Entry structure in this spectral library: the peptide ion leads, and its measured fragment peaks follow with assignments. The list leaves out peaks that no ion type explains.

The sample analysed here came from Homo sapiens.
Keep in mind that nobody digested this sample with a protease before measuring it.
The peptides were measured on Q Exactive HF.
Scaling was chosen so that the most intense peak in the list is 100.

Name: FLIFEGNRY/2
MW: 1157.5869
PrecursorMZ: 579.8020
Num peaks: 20
86.0968 100 Imm-L/I
102.0551 3 Imm-E
120.0808 88 Imm-F
136.0756 14 Imm-Y
182.0807 6 y1
199.1803 4 LI-28 internal
227.1750 3 LI internal
233.1645 98 a2
261.1592 73 b2
277.1163 2 FE internal
338.1826 2 y2
374.2438 5 b3
452.2228 3 y3
509.2457 20 y4
638.2875 28 y5
768.3257 3 y6-17
785.3567 68 y6
881.4117 2 y7-17
898.4399 48 y7
1011.5240 6 y8
ID confidence: high, 99%

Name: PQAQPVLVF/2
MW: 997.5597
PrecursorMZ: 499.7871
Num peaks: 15
70.0658 36 Imm-P
72.0814 98 Imm-V
84.0450 11 Imm-Q-17
86.0969 100 Imm-L/I
120.0809 36 Imm-F
166.0860 41 y1
169.1339 20 PV-28 internal
185.1647 10 VL-28 internal
197.1298 13 PV internal
213.1596 12 VL internal
226.1189 10 b2
265.1544 12 y2
425.2136 35 b4
621.3365 11 b6
734.4126 16 b7
ID confidence: high, 98%

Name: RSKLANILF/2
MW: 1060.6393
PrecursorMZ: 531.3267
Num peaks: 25
84.0810 17 Imm-K-17
86.0966 100 Imm-L/I
87.0553 4 Imm-N
120.0805 25 Imm-F
166.0860 15 y1
186.0868 3 AN internal
200.1382 4 NI-28 internal
227.1127 3 b2-17
228.1346 3 NI internal
244.1397 3 b2
279.1695 9 y2
299.1714 4 LAN internal
327.1887 9 b6-17^2+
335.7023 3 b6^2+
372.2365 3 b3
383.2396 4 b7-18^2+
383.7316 11 b7-17^2+
392.2451 18 b7^2+
440.2669 3 b8-17^2+
448.7849 5 b8^2+
485.3207 4 b4
556.3578 5 b5
653.3798 3 b6-17
670.3917 10 b6
783.4808 17 b7
ID confidence: high, 99%

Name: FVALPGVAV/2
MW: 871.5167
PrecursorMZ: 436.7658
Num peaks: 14
70.0654 12 Imm-P
72.0812 100 Imm-V
86.0966 33 Imm-L/I
118.0859 37 y1
120.0809 25 Imm-F
171.1122 8 y2-18
189.1228 33 y2
219.1478 13 a2
247.1431 15 b2
254.1486 19 PGV internal
318.1810 28 b3
325.1877 10 PGVA internal
431.2639 11 b4
585.3412 9 b6
ID confidence: high, 99%

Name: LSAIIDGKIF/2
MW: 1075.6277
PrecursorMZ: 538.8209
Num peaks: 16
84.0812 6 Imm-K-17
86.0967 100 Imm-L/I
120.0807 11 Imm-F
166.0856 5 y1
173.1281 14 a2
183.1124 17 b2-18
201.1223 12 b2
254.1490 26 b3-18
272.1595 14 b3
301.1498 10 DGK internal
357.2496 9 a4
385.2434 6 b4
414.2343 11 IDGK internal
464.2866 5 y4
579.3135 9 y5
692.3943 6 y6
ID confidence: high, 99%

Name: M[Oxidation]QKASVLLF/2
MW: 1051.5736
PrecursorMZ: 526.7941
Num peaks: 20
84.0447 2 Imm-Q-17
84.0808 7 Imm-K-17
86.0965 100 Imm-L/I
120.0804 22 Imm-F
166.0854 24 y1
199.1793 3 LL-28 internal
227.1730 3 LL internal
276.0995 2 b2
279.1688 11 y2
371.2265 2 ASVL internal
404.1942 1 b3
475.2307 1 b4
597.3305 2 b6-64
643.3198 3 b6-18
661.3310 9 b6
710.4144 4 b7-64
746.4180 2 a7
756.3989 3 b7-18
774.4114 11 b7
887.4946 2 b8
ID confidence: high, 98%